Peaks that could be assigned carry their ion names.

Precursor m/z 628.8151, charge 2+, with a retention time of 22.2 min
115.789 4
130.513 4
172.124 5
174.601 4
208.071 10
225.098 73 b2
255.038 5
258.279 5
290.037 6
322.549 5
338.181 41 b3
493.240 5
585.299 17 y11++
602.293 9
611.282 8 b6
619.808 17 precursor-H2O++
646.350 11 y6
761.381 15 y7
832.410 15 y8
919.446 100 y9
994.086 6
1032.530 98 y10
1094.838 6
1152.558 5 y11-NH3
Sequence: SHLSADASEIAR
Conf.: 99%
Not ruled out: none in contention
Chemical formula: C51H85N17O20; Calculated mass: 1255.6157 Da; Precursor error: -0.0 ppm; Share of listed intensity explained: 85%; Cleavages seen: 6 of 11; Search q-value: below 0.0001

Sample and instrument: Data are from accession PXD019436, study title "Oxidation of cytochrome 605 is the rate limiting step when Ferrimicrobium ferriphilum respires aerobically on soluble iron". The sample originates from Ferrimicrobium acidiphilum DSM 19497. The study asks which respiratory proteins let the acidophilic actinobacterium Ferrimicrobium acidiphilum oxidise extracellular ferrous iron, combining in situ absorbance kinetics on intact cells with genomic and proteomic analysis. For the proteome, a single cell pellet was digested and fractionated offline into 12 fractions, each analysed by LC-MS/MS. Sample conditions: strain: DSM 19497; material: cells. Proteins were digested with trypsin. The spectra come from Orbitrap Fusion, and fragmentation was by HCD.